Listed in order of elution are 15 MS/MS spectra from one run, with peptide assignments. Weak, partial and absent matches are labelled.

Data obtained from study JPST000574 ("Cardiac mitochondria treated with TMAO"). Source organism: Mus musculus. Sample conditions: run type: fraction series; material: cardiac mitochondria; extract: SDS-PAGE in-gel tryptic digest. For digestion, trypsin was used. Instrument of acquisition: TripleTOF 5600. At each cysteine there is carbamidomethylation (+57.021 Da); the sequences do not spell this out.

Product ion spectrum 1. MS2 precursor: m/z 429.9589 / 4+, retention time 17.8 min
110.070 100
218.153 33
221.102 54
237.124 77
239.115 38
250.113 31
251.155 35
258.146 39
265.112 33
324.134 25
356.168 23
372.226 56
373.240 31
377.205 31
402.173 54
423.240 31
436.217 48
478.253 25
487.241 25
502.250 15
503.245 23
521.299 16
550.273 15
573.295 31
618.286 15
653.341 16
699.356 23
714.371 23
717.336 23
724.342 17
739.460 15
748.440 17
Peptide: NAIHTYTQAGSHM[+15.9949]AAK 90%
Explained intensity: 38%
Assigned peaks: 218.153: y2 +AK, 573.295: y5 +HM[+15.9949]A, 717.336: y7 +GS, 436.217: b4, 372.226: y4-CH4SO, 653.341: y7-CH4SO, 402.173: int HTY, 423.240: int AIHT, 110.070: immonium H

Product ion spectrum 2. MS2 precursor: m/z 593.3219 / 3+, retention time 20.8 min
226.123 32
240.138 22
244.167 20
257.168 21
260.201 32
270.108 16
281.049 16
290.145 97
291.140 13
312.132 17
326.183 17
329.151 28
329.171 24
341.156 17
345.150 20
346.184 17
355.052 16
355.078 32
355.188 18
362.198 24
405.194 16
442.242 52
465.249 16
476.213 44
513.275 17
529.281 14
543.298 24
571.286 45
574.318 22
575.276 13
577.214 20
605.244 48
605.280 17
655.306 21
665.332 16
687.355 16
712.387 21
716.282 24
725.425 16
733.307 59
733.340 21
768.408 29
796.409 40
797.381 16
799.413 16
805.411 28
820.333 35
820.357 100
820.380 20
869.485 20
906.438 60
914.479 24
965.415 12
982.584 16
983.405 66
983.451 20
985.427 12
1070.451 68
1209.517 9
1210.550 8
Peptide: RGDLEPQLGSPQQKPK 90%
Explained intensity: 19%
Assigned peaks: 244.167: y2 +PK, 725.425: y6, 869.485: y8 +GS, 982.584: y9 +L, 329.151: b3 +RGD, 442.242: b4 +L, 571.286: b5 +E, 796.409: b7 +PQ, 312.132: b3-NH3, 543.298: a5, 768.408: a7

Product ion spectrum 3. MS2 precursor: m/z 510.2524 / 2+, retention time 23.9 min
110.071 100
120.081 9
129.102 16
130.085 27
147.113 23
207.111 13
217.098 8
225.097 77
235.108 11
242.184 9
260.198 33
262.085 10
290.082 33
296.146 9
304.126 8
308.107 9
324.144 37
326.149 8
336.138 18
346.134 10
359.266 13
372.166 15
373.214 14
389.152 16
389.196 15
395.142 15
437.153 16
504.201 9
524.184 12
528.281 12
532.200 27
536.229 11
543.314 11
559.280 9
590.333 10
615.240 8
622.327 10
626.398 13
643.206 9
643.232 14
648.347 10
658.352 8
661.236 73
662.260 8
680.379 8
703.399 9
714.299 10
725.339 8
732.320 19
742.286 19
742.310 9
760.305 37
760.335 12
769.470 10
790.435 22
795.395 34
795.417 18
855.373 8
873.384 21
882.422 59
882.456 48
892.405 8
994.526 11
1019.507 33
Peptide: HSFCEVLK 99%
Explained intensity: 67%
Assigned peaks: 147.113: y1 +K, 260.198: y2 +L, 359.266: y3 +V, 648.347: y5 +CE, 795.417: y6 +F, 882.422: y7 +S, 225.097: b2 +HS, 372.166: b3 +F, 532.200: b4 +C, 661.236: b5 +E, 760.305: b6 +V, 873.384: b7 +L, 129.102: y1-H2O, 130.085: y1-NH3, 242.184: y2-H2O, 389.196: y6-H2O²⁺, 643.232: b5-H2O, 742.286: b6-H2O, 855.373: b7-H2O, 504.201: a4, 732.320: a6, 1019.507: p, 207.111: int SF-CO, 217.098: int SF-H2O, 235.108: int SF, 262.085: int CE-CO, 290.082: int CE, 308.107: int FC, 389.152: int CEV, 395.142: int SFC, 437.153: int FCE, 524.184: int SFCE, 110.071: immonium H, 120.081: immonium F

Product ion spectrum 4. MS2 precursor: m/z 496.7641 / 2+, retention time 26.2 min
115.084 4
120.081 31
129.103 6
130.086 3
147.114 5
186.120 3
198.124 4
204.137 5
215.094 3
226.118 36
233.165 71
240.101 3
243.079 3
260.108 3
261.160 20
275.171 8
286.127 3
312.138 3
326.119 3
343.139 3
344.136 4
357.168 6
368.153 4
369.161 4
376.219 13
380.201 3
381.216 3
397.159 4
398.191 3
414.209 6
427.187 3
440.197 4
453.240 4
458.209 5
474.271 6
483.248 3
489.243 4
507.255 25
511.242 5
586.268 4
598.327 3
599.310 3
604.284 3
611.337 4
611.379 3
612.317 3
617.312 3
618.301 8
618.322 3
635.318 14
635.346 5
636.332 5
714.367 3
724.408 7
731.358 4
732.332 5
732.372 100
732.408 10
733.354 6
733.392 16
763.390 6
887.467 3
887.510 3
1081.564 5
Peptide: FIPQMTAGK 99%
Explained intensity: 66%
Assigned peaks: 147.114: y1 +K, 204.137: y2 +G, 275.171: y3 +A, 376.219: y4 +T, 507.255: y5 +M, 635.318: y6 +Q, 732.372: y7 +P, 261.160: b2 +FI, 617.312: b5 +PQM, 129.103: y1-H2O, 130.086: y1-NH3, 186.120: y2-H2O, 489.243: y5-H2O, 714.367: y7-H2O, 233.165: a2, 198.124: int PQ-CO, 226.118: int PQ, 260.108: int QM, 458.209: int PQMT, 586.268: int PQMTAG, 120.081: immonium F, 636.332: y6 iso1

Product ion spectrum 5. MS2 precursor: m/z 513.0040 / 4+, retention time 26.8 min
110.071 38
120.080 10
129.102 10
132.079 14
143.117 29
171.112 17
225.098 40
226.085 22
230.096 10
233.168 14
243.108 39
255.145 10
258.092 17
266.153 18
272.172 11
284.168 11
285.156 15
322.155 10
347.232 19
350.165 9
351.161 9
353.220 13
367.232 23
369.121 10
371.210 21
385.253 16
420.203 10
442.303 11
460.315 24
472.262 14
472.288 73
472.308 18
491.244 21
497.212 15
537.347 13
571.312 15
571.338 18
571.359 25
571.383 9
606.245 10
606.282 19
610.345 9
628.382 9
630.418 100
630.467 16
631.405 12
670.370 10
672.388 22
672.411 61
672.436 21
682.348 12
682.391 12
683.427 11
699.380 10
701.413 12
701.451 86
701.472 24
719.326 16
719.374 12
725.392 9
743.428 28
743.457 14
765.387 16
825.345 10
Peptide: AVNQPCAPDHFIQTVSHK 90%
Explained intensity: 15%
Assigned peaks: 284.168: y2 +HK, 371.210: y3 +S, 571.312: y5 +TV, 699.380: y6 +Q, 171.112: b2 +AV, 285.156: b3 +N, 129.102: y1-H2O, 682.348: y6-NH3, 143.117: a2, 110.071: immonium H, 120.080: immonium F

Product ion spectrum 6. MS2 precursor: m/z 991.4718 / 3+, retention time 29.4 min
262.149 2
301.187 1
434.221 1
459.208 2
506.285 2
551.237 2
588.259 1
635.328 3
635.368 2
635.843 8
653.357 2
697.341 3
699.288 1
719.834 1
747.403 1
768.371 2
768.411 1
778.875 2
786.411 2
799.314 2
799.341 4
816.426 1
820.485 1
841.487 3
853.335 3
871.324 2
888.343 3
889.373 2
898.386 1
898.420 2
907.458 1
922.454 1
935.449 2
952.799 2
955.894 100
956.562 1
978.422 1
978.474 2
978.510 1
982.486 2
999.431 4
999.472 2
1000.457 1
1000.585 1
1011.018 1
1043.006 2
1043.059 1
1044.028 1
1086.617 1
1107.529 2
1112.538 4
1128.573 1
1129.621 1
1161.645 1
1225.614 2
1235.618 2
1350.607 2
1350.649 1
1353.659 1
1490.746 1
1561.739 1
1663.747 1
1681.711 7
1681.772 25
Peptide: LTEDEEGNPQLQQHQLITVTM[+15.9949]SSDSR 90%
Explained intensity: 16%
Assigned peaks: 262.149: y2 +SR, 551.237: y5 +SSD, 799.314: y7 +TM[+15.9949], 898.386: y8 +V, 999.431: y9 +T, 1112.538: y10 +I, 1225.614: y11 +L, 1353.659: y12 +Q, 1490.746: y13 +H, 1043.006: y18²⁺, 1128.573: y20²⁺ +GN, 459.208: b4, 588.259: b5 +E, 888.343: b8 +EGN, 935.449: y9-CH4SO, 1011.018: y18-CH4SO²⁺, 699.288: b6-H2O, 871.324: b8-NH3, 922.454: b16-NH3²⁺, 978.474: b17-H2O²⁺

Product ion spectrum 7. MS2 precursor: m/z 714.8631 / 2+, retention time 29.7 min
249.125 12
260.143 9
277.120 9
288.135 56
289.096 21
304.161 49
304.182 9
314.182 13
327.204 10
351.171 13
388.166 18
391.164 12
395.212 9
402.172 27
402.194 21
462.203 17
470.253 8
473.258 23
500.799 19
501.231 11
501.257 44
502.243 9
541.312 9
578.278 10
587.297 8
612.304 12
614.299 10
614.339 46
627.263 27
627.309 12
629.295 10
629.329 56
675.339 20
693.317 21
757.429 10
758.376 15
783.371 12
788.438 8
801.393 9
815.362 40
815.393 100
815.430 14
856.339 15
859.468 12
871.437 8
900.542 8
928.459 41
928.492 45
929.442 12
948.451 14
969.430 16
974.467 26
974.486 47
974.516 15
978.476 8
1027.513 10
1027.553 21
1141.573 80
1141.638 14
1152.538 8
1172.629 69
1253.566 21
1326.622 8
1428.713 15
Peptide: AGSERVAEGPTQAR 60%
Assigned peaks: 629.329: y6, 758.376: y7 +E, 928.492: y9 +VA, 501.231: b5, 612.304: y6-NH3, 783.371: b8-NH3, 1428.713: p

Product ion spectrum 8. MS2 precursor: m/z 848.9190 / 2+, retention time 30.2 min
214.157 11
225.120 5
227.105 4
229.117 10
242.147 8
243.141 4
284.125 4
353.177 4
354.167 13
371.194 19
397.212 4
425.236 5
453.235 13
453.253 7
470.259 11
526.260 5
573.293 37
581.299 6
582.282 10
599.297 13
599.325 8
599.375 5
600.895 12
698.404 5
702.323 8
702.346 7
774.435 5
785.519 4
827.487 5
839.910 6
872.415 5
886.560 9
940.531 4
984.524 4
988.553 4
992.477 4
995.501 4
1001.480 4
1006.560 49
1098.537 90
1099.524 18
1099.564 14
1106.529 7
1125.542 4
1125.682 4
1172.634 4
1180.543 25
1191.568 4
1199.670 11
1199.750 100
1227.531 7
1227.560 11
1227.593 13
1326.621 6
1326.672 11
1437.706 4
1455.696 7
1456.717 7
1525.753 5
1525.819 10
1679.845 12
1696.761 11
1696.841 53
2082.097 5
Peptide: QLEVEPEGLEPEAEK 99%
Explained intensity: 49%
Assigned peaks: 573.293: y5, 702.323: y6 +E, 872.415: y8 +GL, 1001.480: y9 +E, 1098.537: y10 +P, 1227.560: y11 +E, 1326.621: y12 +V, 1455.696: y13 +E, 242.147: b2 +QL, 371.194: b3 +E, 470.259: b4 +V, 599.297: b5 +E, 995.501: b9, 1437.706: y13-H2O, 225.120: b2-NH3, 353.177: b3-H2O, 354.167: b3-NH3, 453.235: b4-NH3, 581.299: b5-H2O, 582.282: b5-NH3, 1106.529: b10-H2O, 214.157: a2, 839.910: p-H2O²⁺, 1696.841: p, 284.125: int PEG, 397.212: int PEGL, 1099.524: y10 iso1, 1456.717: y13 iso1

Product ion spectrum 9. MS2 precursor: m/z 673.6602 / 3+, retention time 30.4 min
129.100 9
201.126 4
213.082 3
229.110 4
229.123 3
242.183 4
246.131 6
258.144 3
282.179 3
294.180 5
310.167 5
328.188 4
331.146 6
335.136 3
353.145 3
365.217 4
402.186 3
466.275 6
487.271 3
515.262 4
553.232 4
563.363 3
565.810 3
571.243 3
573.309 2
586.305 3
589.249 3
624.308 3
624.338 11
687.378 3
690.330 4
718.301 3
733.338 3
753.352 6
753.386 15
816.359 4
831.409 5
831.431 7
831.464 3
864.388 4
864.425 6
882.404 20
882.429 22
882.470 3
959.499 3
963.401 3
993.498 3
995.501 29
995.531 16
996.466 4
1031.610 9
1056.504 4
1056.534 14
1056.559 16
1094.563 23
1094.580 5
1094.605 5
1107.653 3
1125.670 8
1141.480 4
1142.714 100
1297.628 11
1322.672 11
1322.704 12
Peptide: CIGAIAM[+15.9949]TEPGAGSDLQGVR 90%
Explained intensity: 13%
Assigned peaks: 687.378: y6, 831.431: y8 +GS, 959.499: y10 +GA, 1056.534: y11 +P, 331.146: b3 +CIG, 402.186: b4 +A, 515.262: b5 +I, 586.305: b6 +A, 733.338: b7 +M[+15.9949], 963.401: b9 +TE, 864.425: y18-H2O²⁺, 816.359: b8-H2O, 246.131: a2, 487.271: a5

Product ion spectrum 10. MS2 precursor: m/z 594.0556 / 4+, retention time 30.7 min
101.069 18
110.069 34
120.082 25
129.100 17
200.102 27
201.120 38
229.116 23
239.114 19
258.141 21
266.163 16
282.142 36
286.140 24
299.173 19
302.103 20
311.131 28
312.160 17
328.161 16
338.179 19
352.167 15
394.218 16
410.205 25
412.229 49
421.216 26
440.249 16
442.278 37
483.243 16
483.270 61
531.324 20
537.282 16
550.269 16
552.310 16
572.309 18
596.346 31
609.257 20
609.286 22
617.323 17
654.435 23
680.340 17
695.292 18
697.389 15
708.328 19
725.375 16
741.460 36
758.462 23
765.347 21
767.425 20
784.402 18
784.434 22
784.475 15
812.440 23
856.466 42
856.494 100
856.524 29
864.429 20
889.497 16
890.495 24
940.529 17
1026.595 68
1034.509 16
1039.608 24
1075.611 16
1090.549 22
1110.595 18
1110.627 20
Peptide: EVAQQAVDADVHAVGVSTLAAGHK 90%
Explained intensity: 41%
Assigned peaks: 412.229: y4, 483.270: y5 +A, 596.346: y6 +L, 697.389: y7 +T, 784.434: y8 +S, 940.529: y10 +GV, 1039.608: y11 +V, 1110.627: y12 +A, 229.116: b2 +EV, 129.100: y1-H2O, 266.163: y2-H2O, 394.218: y4-H2O, 767.425: y8-NH3, 282.142: b3-H2O, 410.205: b4-H2O, 609.286: b6-H2O, 708.328: b14-H2O²⁺, 201.120: a2, 200.102: int AAG, 286.140: int AVD, 299.173: int VAQ, 302.103: int DAD, 328.161: int AQQ, 352.167: int DVH, 101.069: immonium Q, 110.069: immonium H

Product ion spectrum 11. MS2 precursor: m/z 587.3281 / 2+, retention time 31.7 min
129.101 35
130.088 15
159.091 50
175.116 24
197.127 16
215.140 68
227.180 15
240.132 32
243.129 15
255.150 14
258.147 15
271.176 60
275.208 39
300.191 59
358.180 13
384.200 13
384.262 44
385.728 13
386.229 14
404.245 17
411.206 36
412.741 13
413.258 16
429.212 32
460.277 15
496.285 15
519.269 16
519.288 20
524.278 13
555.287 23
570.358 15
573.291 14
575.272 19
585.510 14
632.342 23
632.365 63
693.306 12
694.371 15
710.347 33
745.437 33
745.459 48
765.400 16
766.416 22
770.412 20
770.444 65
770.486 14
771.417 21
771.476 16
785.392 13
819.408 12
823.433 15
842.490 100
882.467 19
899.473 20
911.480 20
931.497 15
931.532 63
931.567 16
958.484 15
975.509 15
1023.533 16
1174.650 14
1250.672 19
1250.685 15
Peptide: ELWIIDEKK 99%
Explained intensity: 35%
Assigned peaks: 275.208: y2 +KK, 404.245: y3 +E, 519.269: y4 +D, 632.365: y5 +I, 745.437: y6 +I, 931.532: y7 +W, 243.129: b2 +EL, 429.212: b3 +W, 770.412: b6 +IID, 899.473: b7 +E, 129.101: y1-H2O, 130.088: y1-NH3, 386.229: y3-H2O, 411.206: b3-H2O, 524.278: b4-H2O, 215.140: a2, 413.258: int LWI, 159.091: immonium W

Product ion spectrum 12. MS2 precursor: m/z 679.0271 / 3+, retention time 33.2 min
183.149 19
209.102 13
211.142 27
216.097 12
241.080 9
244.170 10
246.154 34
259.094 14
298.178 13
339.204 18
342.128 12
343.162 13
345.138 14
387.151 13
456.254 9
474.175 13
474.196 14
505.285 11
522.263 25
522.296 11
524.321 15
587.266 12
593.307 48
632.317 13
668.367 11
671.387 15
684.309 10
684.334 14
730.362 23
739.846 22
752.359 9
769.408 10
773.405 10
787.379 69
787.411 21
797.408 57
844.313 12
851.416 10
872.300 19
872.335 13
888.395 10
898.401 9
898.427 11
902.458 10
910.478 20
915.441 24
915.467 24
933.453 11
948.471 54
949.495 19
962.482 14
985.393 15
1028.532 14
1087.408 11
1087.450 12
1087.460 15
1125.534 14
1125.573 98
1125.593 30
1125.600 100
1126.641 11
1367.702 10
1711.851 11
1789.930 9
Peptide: IPLSQEEIPLQGHAFEAR 99%
Explained intensity: 55%
Assigned peaks: 246.154: y2 +AR, 522.263: y4 +FE, 593.307: y5 +A, 730.362: y6 +H, 787.379: y7 +G, 915.441: y8 +Q, 1028.532: y9 +L, 1125.573: y10 +P, 1367.702: y12 +EI, 684.334: y12²⁺, 1711.851: y15 +SQE, 211.142: b2 +IP, 668.367: b6, 797.408: b7 +E, 910.478: b8 +I, 1789.930: b16, 898.427: y8-NH3, 739.846: y13-H2O²⁺, 522.296: b5-NH3, 183.149: a2, 769.408: a7, 209.102: int HA, 216.097: int SQ, 241.080: int EE-H2O, 259.094: int EE, 298.178: int PLS, 339.204: int PLQ, 345.138: int SQE, 387.151: int QEE, 474.175: int SQEE, 684.309: int PLSQEE

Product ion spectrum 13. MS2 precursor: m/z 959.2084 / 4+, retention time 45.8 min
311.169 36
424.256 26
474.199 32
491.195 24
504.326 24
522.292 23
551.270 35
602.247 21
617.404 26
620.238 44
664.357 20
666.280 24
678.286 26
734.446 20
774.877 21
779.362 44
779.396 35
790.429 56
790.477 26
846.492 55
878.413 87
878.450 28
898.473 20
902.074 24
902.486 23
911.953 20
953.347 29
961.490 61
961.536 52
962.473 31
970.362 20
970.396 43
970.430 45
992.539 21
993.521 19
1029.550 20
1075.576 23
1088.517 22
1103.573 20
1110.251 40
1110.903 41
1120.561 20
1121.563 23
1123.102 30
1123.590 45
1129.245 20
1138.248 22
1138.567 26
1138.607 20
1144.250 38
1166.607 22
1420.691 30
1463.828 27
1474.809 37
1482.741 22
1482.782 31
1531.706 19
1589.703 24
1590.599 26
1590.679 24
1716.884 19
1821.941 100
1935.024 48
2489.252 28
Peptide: MNEVGFYEPFMDEPNVIPNKPYTEEELVEFVK 90%
Explained intensity: 33%
Assigned peaks: 522.292: y4, 734.446: y6 +LV, 992.539: y8 +EE, 1121.563: y9 +E, 1482.741: y12 +PYT, 1821.941: y15 +PNK, 1935.024: y16 +I, 1123.102: y19²⁺ +PNV, 2489.252: y21 +DE, 474.199: b4, 678.286: b6 +GF, 970.396: b8 +YE, 1103.573: y9-H2O, 902.486: y15-H2O²⁺, 953.347: b8-NH3, 311.169: int PNV, 424.256: int PNVI, 491.195: int PFMD, 620.238: int PFMDE, 1123.590: y19²⁺ iso1

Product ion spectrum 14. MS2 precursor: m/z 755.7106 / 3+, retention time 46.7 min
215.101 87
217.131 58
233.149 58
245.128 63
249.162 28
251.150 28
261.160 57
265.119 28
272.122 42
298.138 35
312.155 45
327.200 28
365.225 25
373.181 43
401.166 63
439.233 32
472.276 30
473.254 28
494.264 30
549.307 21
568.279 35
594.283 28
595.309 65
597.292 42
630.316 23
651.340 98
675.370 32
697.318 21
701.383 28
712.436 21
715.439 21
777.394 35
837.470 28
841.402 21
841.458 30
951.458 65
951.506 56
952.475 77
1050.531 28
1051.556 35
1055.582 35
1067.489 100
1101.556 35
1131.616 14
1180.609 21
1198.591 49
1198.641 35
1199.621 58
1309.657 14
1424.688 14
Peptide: DVGEPVPFPEPPESFAFYIK 90%
Explained intensity: 28%
Assigned peaks: 1101.556: y9, 1198.591: y10 +P, 1424.688: y12 +PE, 215.101: b2 +DV, 272.122: b3 +G, 401.166: b4 +E, 597.292: b6 +PV, 841.402: b8 +PF, 1067.489: b10 +PE, 1180.609: y10-H2O, 1309.657: y11-H2O, 777.394: y13-H2O²⁺, 568.279: int PFPEP

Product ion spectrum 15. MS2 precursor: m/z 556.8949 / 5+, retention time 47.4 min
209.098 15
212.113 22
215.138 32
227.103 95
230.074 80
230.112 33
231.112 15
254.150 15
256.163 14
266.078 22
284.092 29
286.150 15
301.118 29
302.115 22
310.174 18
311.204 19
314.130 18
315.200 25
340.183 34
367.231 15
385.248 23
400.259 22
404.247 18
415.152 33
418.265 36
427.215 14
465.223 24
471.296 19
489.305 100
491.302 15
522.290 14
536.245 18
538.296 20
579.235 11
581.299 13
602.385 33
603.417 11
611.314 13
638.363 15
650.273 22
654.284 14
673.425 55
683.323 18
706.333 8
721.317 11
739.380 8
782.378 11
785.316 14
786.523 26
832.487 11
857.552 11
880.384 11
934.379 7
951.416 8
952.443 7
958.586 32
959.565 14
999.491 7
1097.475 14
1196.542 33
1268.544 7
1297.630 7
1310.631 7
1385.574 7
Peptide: NDANPETHAFVTSPEIVTALAIAGTLK 99%
Explained intensity: 62%
Assigned peaks: 418.265: y4, 489.305: y5 +A, 602.385: y6 +I, 673.425: y7 +A, 786.523: y8 +L, 857.552: y9 +A, 958.586: y10 +T, 230.074: b2 +ND, 301.118: b3 +A, 415.152: b4 +N, 1097.475: b10, 1196.542: b11 +V, 1297.630: b12 +T, 400.259: y4-H2O, 471.296: y5-H2O, 385.248: y8-NH3²⁺, 284.092: b3-NH3, 215.138: int TL, 227.103: int PE, 230.112: int AGT, 256.163: int ALA, 314.130: int SPE, 340.183: int PEI, 427.215: int SPEI, 536.245: int PETHA, 683.323: int PETHAF